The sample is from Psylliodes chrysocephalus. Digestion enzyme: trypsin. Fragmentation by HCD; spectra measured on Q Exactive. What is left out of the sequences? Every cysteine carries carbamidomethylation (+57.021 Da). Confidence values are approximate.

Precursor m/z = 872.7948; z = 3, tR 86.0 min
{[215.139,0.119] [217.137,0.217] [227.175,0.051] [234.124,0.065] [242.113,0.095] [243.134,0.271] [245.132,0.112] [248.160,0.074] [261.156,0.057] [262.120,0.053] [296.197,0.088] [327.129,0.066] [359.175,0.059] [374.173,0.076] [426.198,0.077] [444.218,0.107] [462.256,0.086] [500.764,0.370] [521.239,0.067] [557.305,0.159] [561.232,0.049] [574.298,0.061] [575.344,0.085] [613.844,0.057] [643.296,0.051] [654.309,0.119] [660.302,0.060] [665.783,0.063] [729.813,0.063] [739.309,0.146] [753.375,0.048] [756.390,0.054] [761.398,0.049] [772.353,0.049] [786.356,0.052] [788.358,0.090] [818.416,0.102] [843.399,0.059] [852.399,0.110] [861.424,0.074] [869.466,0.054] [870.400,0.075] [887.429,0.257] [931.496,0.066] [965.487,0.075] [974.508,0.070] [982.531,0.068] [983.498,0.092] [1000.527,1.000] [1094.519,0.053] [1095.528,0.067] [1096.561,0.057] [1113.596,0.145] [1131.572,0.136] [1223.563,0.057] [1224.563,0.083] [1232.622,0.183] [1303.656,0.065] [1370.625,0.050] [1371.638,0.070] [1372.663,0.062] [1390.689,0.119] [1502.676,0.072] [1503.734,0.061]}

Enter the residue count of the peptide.
24 amino acid residues.

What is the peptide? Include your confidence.
1. MLNSDVQVILLSATMPNDVLDVTK	0.99

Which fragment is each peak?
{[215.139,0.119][unassigned] [217.137,0.217][a2] [227.175,0.051][int. IL] [234.124,0.065][unassigned] [242.113,0.095][unassigned] [243.134,0.271][unassigned] [245.132,0.112][b2] [248.160,0.074][y2] [261.156,0.057][unassigned] [262.120,0.053][unassigned] [296.197,0.088][unassigned] [327.129,0.066][int. PND] [359.175,0.059][b3] [374.173,0.076][unassigned] [426.198,0.077][int. PNDV] [444.218,0.107][unassigned] [462.256,0.086][y4] [500.764,0.370][y9++] [521.239,0.067][unassigned] [557.305,0.159][unassigned] [561.232,0.049][b5] [574.298,0.061][unassigned] [575.344,0.085][y5] [613.844,0.057][unassigned] [643.296,0.051][unassigned] [654.309,0.119][int. PNDVLD] [660.302,0.060][b6] [665.783,0.063][unassigned] [729.813,0.063][unassigned] [739.309,0.146][unassigned] [753.375,0.048][unassigned] [756.390,0.054][unassigned] [761.398,0.049][unassigned] [772.353,0.049][unassigned] [786.356,0.052][unassigned] [788.358,0.090][b7] [818.416,0.102][unassigned] [843.399,0.059][unassigned] [852.399,0.110][unassigned] [861.424,0.074][unassigned] [869.466,0.054][unassigned] [870.400,0.075][b8-NH3] [887.429,0.257][b8] [931.496,0.066][unassigned] [965.487,0.075][unassigned] [974.508,0.070][unassigned] [982.531,0.068][unassigned] [983.498,0.092][unassigned] [1000.527,1.000][unassigned] [1094.519,0.053][unassigned] [1095.528,0.067][unassigned] [1096.561,0.057][b10-NH3] [1113.596,0.145][b10] [1131.572,0.136][y10] [1223.563,0.057][unassigned] [1224.563,0.083][unassigned] [1232.622,0.183][y11] [1303.656,0.065][y12] [1370.625,0.050][unassigned] [1371.638,0.070][unassigned] [1372.663,0.062][unassigned] [1390.689,0.119][y13] [1502.676,0.072][unassigned] [1503.734,0.061][unassigned]}

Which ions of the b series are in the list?
b2, b3, b5, b6, b7, b8 and b10.

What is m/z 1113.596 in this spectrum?
Ion: b10. m/z: 1113.596. Corresponds to the first 10 residues (MLNSDVQVIL), charge 1+.